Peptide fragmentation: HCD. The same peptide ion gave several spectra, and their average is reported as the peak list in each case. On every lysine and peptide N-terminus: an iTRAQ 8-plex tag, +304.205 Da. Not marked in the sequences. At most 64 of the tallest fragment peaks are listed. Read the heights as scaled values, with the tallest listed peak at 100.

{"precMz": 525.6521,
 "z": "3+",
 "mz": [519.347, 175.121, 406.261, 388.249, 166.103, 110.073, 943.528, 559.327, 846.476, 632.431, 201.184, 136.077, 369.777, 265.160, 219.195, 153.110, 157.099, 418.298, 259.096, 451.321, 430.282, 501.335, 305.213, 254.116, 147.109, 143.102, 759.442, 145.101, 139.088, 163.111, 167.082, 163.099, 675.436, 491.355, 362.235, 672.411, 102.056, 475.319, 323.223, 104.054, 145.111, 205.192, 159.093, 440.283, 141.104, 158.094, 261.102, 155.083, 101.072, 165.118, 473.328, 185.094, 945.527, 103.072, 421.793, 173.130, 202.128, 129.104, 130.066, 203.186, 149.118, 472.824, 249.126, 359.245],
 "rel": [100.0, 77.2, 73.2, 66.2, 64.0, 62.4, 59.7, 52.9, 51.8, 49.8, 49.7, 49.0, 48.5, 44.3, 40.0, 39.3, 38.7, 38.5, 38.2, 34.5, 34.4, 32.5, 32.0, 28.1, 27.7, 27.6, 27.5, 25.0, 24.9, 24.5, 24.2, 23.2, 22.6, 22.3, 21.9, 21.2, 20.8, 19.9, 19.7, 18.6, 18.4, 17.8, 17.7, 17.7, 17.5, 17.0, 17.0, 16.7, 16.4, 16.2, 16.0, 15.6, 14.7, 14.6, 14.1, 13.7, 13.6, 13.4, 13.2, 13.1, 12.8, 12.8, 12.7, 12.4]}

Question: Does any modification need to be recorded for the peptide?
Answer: No, none.

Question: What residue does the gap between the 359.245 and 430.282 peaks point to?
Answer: Spacing 71.037 -> alanine (A), residue mass 71.037.

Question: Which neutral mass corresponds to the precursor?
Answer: 1573.934 Da, where the mass equals 3 times (m/z − 1.00728).

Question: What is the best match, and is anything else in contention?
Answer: TLLPSSIEALAR
Estimated confidence: near certain

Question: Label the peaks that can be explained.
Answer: 519.35 = b2, 175.12 = y1, 406.26 = b1, 943.53 = y9, 559.33 = y5, 846.48 = y8, 632.43 = b3, 430.28 = y4, 501.34 = b2-H2O, 305.21 = cleaved tag, 759.44 = y7, 491.36 = a2, 672.41 = y6, 102.06 = imm. E, 158.09 = y1-NH3, 359.25 = y3